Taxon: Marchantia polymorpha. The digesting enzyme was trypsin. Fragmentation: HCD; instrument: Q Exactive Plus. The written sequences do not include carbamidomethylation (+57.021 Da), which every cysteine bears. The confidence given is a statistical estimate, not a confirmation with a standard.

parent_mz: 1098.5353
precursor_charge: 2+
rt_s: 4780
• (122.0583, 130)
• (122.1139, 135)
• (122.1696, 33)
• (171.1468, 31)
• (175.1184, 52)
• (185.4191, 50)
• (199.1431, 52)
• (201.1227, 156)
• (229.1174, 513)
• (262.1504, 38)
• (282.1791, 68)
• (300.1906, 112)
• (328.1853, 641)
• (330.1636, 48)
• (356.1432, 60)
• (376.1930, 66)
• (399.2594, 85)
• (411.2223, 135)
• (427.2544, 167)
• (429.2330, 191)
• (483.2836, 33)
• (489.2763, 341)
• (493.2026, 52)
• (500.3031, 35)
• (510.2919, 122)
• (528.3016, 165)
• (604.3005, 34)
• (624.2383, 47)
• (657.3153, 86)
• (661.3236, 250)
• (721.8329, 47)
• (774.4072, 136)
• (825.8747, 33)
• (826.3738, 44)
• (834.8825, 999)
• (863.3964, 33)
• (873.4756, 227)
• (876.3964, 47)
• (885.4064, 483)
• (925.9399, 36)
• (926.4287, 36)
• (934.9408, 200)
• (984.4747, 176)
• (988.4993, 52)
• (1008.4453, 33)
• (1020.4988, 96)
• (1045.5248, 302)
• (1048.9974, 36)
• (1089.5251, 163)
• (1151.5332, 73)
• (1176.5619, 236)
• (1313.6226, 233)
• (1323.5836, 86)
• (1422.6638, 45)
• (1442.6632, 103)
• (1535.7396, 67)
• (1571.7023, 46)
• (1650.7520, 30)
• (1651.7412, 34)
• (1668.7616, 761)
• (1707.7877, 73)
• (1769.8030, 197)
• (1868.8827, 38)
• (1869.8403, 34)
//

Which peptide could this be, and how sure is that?
  VEVVTPEEHMGDVIGDLNSR: firm

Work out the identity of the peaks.
171.1468 = int(VV-CO), 175.1184 = y1, 199.1431 = int(VV), 201.1227 = a2, 229.1174 = b2, 262.1504 = y2, 300.1906 = a3, 328.1853 = b3, 356.1432 = int(PEE), 376.1930 = y3, 399.2594 = a4, 427.2544 = b4, 429.2330 = int(EVVT), 489.2763 = y4, 493.2026 = int(PEEH), 500.3031 = a5, 510.2919 = b5-H2O, 528.3016 = b5, 604.3005 = y5, 624.2383 = int(PEEHM), 657.3153 = y12^2, 661.3236 = y6, 721.8329 = y13^2, 774.4072 = y7, 825.8747 = y15-H2O^2, 826.3738 = y15-NH3^2, 834.8825 = y15^2, 873.4756 = y8, 876.3964 = y16-H2O^2, 885.4064 = y16^2, 925.9399 = y17-H2O^2, 926.4287 = y17-NH3^2, 934.9408 = y17^2, 984.4747 = y18^2, 988.4993 = y9, 1020.4988 = b9, 1045.5248 = y10, 1048.9974 = y19^2, 1089.5251 = precursor-H2O^2, 1151.5332 = b10, 1176.5619 = y11, 1313.6226 = y12, 1323.5836 = b12, 1422.6638 = b13, 1442.6632 = y13, 1535.7396 = b14, 1571.7023 = y14, 1650.7520 = y15-H2O, 1651.7412 = y15-NH3, 1668.7616 = y15, 1707.7877 = b16, 1769.8030 = y16, 1868.8827 = y17

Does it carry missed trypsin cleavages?
Count: 0.

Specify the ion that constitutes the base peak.
m/z 834.8825 = y15^2; the last 15 residues (PEEHMGDVIGDLNSR), charge 2+.

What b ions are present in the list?
b2, b3, b4, b5, b9, b10, b12, b13, b14 and b16.